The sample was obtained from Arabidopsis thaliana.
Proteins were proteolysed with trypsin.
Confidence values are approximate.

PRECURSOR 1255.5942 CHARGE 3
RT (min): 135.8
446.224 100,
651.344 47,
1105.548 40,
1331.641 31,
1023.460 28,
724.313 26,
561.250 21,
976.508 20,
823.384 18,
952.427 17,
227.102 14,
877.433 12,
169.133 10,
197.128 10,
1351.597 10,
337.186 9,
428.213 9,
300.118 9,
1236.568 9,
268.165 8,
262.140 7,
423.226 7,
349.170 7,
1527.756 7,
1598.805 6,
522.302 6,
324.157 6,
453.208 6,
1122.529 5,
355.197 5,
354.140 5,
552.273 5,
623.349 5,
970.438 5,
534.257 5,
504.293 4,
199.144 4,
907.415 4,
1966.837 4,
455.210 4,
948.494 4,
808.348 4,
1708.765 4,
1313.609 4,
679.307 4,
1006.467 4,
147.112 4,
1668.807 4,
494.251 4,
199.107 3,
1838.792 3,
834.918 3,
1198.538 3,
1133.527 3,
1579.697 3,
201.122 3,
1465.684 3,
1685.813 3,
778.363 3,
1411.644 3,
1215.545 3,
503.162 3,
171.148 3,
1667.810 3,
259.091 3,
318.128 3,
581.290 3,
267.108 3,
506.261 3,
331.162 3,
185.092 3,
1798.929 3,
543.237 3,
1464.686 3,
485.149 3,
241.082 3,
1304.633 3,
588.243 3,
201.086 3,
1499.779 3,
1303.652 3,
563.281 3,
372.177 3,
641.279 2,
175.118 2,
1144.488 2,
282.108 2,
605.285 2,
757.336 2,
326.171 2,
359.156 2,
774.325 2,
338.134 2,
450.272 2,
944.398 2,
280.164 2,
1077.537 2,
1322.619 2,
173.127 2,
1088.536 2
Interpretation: VVVSHEPEVEPEPVASIEEEDLDNVAEVYDPSDK, confident, 99%
Molecular formula: C163H250N38O64; Theoretical neutral mass: 3763.7476 Da; Error: +3.5 ppm; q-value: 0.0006; Measured neutral mass: 3763.761 Da
Fragment ions: 147.112 y1 +K | 262.140 y2 +D | 349.170 y3 +S | 446.224 y4 +P | 561.250 y5 +D | 724.313 y6 +Y | 823.384 y7 +V | 952.427 y8 +E | 1023.460 y9 +A | 1122.529 y10 +V | 1236.568 y11 +N | 1351.597 y12 +D | 1464.686 y13 +L | 1579.697 y14 +D | 1708.765 y15 +E | 1966.837 y17 +EE | 199.144 b2 +VV | 522.302 b5 +VSH | 651.344 b6 +E | 326.171 b6^2 | 877.433 b8 +PE | 976.508 b9 +V | 1105.548 b10 +E | 1331.641 b12 +PE | 1527.756 b14 +PV | 1598.805 b15 +A | 1685.813 b16 +S | 1798.929 b17 +I | 331.162 y3-18 | 428.213 y4-18 | 543.237 y5-18 | 504.293 b5-18 | 1667.810 b16-18 | 1313.609 b24-17^2 | 171.148 a2 | 623.349 a6 | 1303.652 a12 | 1499.779 a14 | 169.133 internal PV-28 | 173.127 internal SI-28 | 185.092 internal PS | 197.128 internal PV | 199.107 internal EP-28 | 201.086 internal AE | 201.122 internal SI | 227.102 internal EP | 241.082 internal EE-18 | 259.091 internal EE | 267.108 internal HE | 268.165 internal PVA | 282.108 internal DPS-18 | 300.118 internal DPS | 324.157 internal PEP | 354.140 internal SHE | 355.197 internal PVAS | 372.177 internal IEE | 423.226 internal PEPV | 453.208 internal VSHE | 455.210 internal EPEV | 503.162 internal EEED | 581.290 internal PEPVAS | 1465.684 y13 M+1 | 1668.807 b16-18 M+1